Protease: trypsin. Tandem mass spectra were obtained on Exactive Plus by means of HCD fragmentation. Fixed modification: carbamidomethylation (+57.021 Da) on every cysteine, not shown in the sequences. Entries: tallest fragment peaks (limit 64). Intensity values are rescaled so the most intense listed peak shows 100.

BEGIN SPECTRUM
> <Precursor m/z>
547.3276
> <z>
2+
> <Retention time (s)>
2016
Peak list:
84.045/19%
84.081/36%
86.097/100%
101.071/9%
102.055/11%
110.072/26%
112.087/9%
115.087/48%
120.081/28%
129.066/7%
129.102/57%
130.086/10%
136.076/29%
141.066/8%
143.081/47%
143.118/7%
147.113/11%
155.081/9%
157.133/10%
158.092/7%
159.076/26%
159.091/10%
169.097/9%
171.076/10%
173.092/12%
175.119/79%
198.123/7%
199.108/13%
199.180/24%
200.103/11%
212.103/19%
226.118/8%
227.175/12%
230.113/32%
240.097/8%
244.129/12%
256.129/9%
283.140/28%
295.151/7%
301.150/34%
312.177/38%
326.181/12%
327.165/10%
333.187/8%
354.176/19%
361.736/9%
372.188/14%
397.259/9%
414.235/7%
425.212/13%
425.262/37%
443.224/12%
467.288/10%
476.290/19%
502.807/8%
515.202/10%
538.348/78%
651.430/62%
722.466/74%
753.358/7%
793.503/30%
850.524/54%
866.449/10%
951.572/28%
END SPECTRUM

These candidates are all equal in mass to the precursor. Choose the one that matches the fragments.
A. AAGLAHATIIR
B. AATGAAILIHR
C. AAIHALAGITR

Answer: B
b and y ions matched in the spectrum: 5 for A, 17 for B and 4 for C.

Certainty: very high
Fragment ions: 175.119 is y1; 312.177 is y2; 425.262 is y3; 538.348 is y4; 651.430 is y5; 722.466 is y6; 361.736 is y6^2; 793.503 is y7; 397.259 is y7^2; 850.524 is y8; 951.572 is y9; 476.290 is y9^2; 143.081 is b2; 244.129 is b3; 301.150 is b4; 372.188 is b5; 443.224 is b6; 158.092 is y1-NH3; 295.151 is y2-NH3; 467.288 is y9-H2O^2; 502.807 is y10-H2O^2; 226.118 is b3-H2O; 283.140 is b4-H2O; 354.176 is b5-H2O; 425.212 is b6-H2O; 115.087 is a2; 101.071 is int GA-CO; 129.066 is int GA; 141.066 is int TG-H2O; 155.081 is int AT-H2O; 159.076 is int TG; 173.092 is int AT; 199.180 is int IL-CO; 200.103 is int GAA; 212.103 is int ATG-H2O; 227.175 is int IL; 230.113 is int ATG; 86.097 is Imm-L/I; 110.072 is Imm-H; 112.087 is Imm-R-NH3